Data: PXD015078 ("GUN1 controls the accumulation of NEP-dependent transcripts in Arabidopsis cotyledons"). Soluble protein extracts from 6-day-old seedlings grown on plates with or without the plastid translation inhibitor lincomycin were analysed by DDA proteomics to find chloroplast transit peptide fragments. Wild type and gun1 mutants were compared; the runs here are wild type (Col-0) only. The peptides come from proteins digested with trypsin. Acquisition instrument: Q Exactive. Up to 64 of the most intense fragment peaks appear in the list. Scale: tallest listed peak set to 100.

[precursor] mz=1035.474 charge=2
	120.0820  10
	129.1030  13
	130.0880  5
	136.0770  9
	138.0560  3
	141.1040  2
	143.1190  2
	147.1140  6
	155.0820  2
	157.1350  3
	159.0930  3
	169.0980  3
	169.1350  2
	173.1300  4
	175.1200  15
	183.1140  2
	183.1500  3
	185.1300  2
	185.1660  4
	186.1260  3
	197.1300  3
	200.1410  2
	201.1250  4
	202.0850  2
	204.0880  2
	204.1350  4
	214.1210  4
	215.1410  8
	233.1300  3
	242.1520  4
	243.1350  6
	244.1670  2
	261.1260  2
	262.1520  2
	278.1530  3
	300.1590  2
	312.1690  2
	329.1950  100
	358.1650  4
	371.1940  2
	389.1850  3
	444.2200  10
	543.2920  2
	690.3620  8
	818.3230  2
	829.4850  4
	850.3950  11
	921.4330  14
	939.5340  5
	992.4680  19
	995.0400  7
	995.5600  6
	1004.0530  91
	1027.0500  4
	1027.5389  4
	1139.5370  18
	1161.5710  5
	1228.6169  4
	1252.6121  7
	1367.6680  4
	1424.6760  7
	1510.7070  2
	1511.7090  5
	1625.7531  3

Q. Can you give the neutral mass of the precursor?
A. Take the m/z, subtract 1.00728, multiply what remains by 2, and you get 2068.933 Da.

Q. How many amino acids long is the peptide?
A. It has 19 residues.

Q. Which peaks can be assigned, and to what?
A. 175.1200 (y1+), 329.1950 (y3+), 444.2200 (y4+), 543.2920 (y5+), 690.3620 (y6+), 850.3950 (y7+), 921.4330 (y8+), 992.4680 (y9+), 1139.5370 (y10+), 1252.6121 (y11+), 1424.6760 (y13+), 1511.7090 (y14+), 1625.7531 (y15+), 243.1350 (b2+), 358.1650 (b3+), 818.3230 (b8+), 312.1690 (y3-NH3+), 215.1410 (a2+), 155.0820 (internal-PG), 202.0850 (internal-SN), 120.0820 (imm F)

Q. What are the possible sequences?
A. {"LEDSNSGDLFAAC(cam)FVDPGR": 0.99}

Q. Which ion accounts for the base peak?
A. Assignment for m/z 329.1950: y3+, i.e. the last 3 residues (PGR), charge 1+.

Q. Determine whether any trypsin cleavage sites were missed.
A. It has none.

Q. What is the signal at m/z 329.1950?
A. The peak at m/z 329.1950 is assigned to y3+, which represents the last 3 residues (PGR), charge 1+.

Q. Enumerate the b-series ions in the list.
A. b2, b3 and b8.